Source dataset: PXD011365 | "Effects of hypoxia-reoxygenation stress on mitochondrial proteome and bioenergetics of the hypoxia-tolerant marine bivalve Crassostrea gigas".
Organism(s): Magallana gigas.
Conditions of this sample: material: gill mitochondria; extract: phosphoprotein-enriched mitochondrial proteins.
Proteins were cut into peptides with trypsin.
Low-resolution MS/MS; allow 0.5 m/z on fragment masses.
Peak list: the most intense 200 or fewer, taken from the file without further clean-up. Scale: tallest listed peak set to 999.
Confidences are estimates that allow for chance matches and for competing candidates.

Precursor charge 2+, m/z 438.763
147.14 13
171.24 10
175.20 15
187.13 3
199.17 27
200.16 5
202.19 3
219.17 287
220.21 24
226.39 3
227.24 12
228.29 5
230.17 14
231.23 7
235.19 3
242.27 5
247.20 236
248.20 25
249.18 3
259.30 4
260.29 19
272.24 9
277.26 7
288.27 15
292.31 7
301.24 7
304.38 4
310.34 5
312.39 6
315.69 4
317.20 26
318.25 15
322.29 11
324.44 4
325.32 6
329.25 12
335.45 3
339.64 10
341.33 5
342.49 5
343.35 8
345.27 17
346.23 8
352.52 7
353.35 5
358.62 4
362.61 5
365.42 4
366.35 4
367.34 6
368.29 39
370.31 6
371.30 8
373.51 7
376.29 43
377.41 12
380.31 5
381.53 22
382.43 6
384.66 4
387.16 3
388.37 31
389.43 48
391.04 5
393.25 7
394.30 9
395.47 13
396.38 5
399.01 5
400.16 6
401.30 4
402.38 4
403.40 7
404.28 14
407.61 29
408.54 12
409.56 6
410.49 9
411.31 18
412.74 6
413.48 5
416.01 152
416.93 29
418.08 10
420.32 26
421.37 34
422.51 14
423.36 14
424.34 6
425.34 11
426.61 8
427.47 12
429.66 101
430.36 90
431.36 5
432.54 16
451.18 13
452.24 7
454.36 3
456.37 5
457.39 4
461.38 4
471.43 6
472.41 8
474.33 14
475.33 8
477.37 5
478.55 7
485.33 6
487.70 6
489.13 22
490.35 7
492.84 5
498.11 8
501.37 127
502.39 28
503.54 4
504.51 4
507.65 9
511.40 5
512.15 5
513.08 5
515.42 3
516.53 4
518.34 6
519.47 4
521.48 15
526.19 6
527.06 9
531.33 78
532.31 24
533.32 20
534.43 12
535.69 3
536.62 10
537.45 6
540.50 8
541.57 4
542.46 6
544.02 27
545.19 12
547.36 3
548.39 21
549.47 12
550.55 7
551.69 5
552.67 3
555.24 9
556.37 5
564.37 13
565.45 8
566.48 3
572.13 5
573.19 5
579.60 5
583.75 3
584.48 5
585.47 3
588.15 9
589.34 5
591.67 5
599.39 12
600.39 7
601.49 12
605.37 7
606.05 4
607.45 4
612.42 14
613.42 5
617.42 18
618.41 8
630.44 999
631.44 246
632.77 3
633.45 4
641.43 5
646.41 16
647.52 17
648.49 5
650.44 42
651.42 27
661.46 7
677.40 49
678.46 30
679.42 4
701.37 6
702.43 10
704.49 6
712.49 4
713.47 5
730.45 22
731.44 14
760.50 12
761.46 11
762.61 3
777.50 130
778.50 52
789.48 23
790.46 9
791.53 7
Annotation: y3 (388.37), y4 (501.37), y5 (630.44), y6 (777.50), y6++ (389.43), b2 (247.20), b3 (376.29), b6 (730.45), a2 (219.17), parent-H2O++ (429.66), b3 13C (377.41), y4 13C (502.39), y5 13C (631.44), y6 13C (778.50)
Top hit: VFELQLK
Match confidence: 99%
Mods: none
Monoisotopic mass: 875.5117 Da
Share of listed intensity explained: 53%
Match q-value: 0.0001
From protein: FAD-binding FR-type domain-containing protein (A0A8W8JC22)
Taxon: Magallana gigas
Measured neutral mass: 875.511 Da